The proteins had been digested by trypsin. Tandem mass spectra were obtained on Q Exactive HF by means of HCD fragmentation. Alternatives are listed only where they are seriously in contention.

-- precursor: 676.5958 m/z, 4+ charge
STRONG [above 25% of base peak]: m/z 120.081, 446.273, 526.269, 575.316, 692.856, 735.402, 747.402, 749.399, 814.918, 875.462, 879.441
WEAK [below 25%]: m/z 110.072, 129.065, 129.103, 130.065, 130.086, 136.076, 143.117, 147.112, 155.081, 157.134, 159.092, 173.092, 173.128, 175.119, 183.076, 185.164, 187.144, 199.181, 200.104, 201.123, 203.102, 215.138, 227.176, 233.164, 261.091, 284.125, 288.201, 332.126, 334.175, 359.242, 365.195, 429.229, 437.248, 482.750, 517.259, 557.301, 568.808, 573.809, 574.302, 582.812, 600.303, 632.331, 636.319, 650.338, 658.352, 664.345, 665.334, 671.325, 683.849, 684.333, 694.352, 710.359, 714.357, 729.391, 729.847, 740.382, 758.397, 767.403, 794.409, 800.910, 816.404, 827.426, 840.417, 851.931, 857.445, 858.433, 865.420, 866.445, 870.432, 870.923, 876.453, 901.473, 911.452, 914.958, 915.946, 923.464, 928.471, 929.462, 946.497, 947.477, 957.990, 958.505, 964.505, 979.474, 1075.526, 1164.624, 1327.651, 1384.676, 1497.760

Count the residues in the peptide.
Peptide length = 24 residues.

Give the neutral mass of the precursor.
Subtract 1.00728 from the m/z and multiply the result by 4: 2702.354 Da.

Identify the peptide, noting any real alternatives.
* ISVHYNIHSLYGLMEAQATESALR	secure

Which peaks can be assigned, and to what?
- b13++, 749.399
- b12++, 692.856
- y7, 747.402
- b15++, 879.441
- y5, 575.316
- y4, 446.273
- y8, 875.462
- b14++, 814.918
- b9++, 526.269
- int AQ, 200.104
- y1, 175.119
- b11++, 664.345
- Imm-Y, 136.076
- Imm-H, 110.072
- y7-H2O, 729.391
- int ME, 261.091
- y8-NH3, 858.433
- b16++, 914.958
- y8-H2O++, 429.229
- b10++, 582.812
- y8-H2O, 857.445
- b10-H2O++, 573.809
- y9, 946.497
- y3, 359.242
- b8, 964.505
- int AT-H2O, 155.081
- b10, 1164.624
- b8-NH3, 947.477
- b10-NH3++, 574.302
- b9-H2O++, 517.259
- b12-H2O++, 683.849
- b4, 437.248
- y2, 288.201
- b2, 201.123
- int MEA, 332.126
- int AT, 173.092
- b8++, 482.750
- b6, 714.357
- a2, 173.128
- y6-H2O, 658.352
- b15-NH3++, 870.923
- y9-NH3, 929.462
- b13-H2O++, 740.382
- y10, 1075.526
- y5-H2O, 557.301
- y9-H2O, 928.471
- b12-NH3++, 684.333
- y16++, 870.432
- int LYG, 334.175
- y7-H2O++, 365.195
- b19+++, 710.359

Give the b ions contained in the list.
b2, b4, b6, b8, b9, b10, b11, b12, b13, b14, b15, b16 and b19.

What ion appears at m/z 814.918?
m/z 814.918 corresponds to b14++, i.e. the first 14 residues (ISVHYNIHSLYGLM), charge 2+.

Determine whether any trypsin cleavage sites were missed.
No, none.